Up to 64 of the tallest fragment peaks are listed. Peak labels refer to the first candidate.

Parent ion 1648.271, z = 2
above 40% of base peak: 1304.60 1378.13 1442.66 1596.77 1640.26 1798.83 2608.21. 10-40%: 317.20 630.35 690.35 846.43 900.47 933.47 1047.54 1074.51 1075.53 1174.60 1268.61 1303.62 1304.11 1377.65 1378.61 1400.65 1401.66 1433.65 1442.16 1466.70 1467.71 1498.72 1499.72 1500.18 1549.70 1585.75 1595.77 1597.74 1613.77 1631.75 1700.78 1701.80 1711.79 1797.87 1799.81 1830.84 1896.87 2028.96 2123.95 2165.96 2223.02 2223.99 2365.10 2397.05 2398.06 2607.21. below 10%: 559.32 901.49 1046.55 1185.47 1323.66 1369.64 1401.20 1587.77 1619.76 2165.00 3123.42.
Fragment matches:
  317.20 y(3)+ +AAR
  559.32 y(5)+ +LE
  630.35 y(6)+ +A
  846.43 y(8)+ +SE
  933.47 y(9)+ +S
  1046.55 y(10)+ +L
  1174.60 y(11)+ +Q
  1466.70 y(13)+ +YE
  1595.77 y(14)+ +E
  1896.87 y(17)+ +VSD
  2165.00 y(19)+ +HM
  1303.62 y(23)++
  690.35 b(6)+
  900.47 b(8)+ +PL
  1074.51 b(9)+ +C[+71.0371]
  1268.61 b(11)+ +GH
  1498.72 b(13)+ +MV
  1585.75 b(14)+ +S
  1700.78 b(15)+ +D
  1467.71 y(13)+ 13C
  1499.72 b(13)+ 13C
  1596.77 y(14)+ 13C
Best candidate: AKVDEFPLC[+71.0371]GHMVSDEYEQLSSEALEAAR
Match confidence: very likely, 90%
Elemental formula: C141H219N37O50S2
Cleavages seen: 17 of 28
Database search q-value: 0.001
Protein: Large ribosomal subunit protein uL16 (RPL10, P27635)
Position in protein: 41-69
Taxon: Homo sapiens
Precursor neutral mass: 3294.527 Da
Residues the ladder does not order: A1-F6, P7-L8, Y17-E18, S22-E23, L25-E26, A27-R29

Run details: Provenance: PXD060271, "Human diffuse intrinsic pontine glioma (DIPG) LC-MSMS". The biological material was derived from Homo sapiens. The protease used was trypsin. MS2 spectra: HCD, acquired on Q Exactive HF.